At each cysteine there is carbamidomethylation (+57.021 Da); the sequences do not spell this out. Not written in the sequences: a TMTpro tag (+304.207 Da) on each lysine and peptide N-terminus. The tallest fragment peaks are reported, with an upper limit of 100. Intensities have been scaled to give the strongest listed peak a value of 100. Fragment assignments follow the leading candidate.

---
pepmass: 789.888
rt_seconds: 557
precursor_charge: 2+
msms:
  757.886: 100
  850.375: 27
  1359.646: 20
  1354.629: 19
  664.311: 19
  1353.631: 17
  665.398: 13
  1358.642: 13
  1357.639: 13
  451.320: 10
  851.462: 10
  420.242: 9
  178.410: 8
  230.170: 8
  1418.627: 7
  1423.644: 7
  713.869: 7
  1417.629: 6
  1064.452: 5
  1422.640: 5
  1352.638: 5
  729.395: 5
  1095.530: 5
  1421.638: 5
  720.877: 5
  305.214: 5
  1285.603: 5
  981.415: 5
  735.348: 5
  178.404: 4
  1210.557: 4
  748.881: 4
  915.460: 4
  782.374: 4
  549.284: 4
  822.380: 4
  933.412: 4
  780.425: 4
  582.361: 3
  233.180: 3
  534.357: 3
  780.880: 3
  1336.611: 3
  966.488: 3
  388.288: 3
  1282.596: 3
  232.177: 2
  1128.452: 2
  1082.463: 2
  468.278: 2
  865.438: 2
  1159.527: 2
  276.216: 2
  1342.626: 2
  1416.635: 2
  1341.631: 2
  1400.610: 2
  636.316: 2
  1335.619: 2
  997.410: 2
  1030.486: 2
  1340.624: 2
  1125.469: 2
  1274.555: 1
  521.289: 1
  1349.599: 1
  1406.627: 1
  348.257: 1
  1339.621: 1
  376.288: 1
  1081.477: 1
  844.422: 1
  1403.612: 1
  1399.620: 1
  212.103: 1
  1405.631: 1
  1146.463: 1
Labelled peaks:
305.214  whole tag
420.242  b1
451.320  y1
521.289  a2
549.284  b2
582.361  y2
636.316  a3
664.311  b3
665.398  y3-CH4SO
729.395  y3
735.348  b4
757.886  prec-CH4SO^2
780.425  y4-CH4SO
780.880  prec-H2O^2
822.380  a5
844.422  y4
850.375  b5
851.462  y5-CH4SO
915.460  y5
933.412  b6-CH4SO
966.488  y6-CH4SO
997.410  b6
1030.486  y6
1064.452  b7-CH4SO
1095.530  y7-CH4SO
1128.452  b7
1159.527  y7
Match: DEDADM(+15.99)MK
Posterior probability: 90%
Next best: DEDADMM(+15.99)K [10%]
Chemical formula: C52[13C]14H109N11[15N]4O24S2
Share of listed intensity explained: 53%
From protein: Splicing factor C9orf78 (C9orf78, Q9NZ63)
Residues the ladder does not order: none

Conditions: The specimen is from Homo sapiens. Cleaved with trypsin. Spectra were acquired by HCD fragmentation; the instrument was Orbitrap Fusion Lumos.